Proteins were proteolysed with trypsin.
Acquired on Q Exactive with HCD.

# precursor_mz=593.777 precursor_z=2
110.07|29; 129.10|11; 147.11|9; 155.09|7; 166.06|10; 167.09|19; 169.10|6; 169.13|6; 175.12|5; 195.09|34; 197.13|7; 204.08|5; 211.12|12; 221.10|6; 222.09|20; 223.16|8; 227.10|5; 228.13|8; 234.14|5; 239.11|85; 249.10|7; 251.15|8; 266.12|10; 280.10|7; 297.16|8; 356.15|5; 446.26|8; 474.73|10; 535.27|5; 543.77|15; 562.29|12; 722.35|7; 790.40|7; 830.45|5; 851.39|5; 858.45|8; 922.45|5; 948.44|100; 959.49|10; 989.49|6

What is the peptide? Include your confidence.
THPEEYTGPR (confidence 99%)

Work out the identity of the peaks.
175.12: y(1), 297.16: y(5)(2+), 722.35: y(6), 851.39: y(7), 948.44: y(8), 474.73: y(8)(2+), 239.11: b(2), 221.10: b(2)-H2O, 211.12: a(2), 227.10: internal PE, 356.15: internal PEE, 110.07: imm(H)

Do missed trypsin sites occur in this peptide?
Zero.

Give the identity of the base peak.
You are looking at y(8) at m/z 948.44, which corresponds to the last 8 residues (PEEYTGPR), charge 1+.

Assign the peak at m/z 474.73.
At m/z 474.73: y(8)(2+), corresponding to the last 8 residues (PEEYTGPR), charge 2+.